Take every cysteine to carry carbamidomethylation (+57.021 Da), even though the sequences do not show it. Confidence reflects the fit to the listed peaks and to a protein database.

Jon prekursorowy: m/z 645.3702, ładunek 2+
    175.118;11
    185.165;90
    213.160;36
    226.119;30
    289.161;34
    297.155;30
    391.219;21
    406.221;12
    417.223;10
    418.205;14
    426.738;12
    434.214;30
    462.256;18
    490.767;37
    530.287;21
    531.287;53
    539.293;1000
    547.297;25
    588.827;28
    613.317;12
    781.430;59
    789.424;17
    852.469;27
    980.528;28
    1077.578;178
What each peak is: 175.12: y1, 185.17: a2, 213.16: b2, 226.12: PGA internal, 289.16: y2, 297.16: PGAA internal, 391.22: y6(2+), 418.21: y3, 426.74: y7(2+), 434.21: PGAAH internal, 462.26: y8(2+), 490.77: y9(2+), 530.29: y10-18(2+), 531.29: y4, 539.29: y10(2+), 547.30: PGAAHI internal, 588.83: y11(2+), 781.43: y6, 852.47: y7, 980.53: y9, 1077.58: y10
Peptide call: IVPGAAHILENR
Chance of being right: 0.99
Mods: none; Calculated monoisotopic mass: 1288.7252 Da; Share of listed intensity explained: 97%; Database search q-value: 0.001

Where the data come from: Recorded for this sample: run type: standard; material: synthetic tryptic peptide pool. Run on Orbitrap Fusion ETD, fragmented with HCD. The sample consists of synthetic peptides.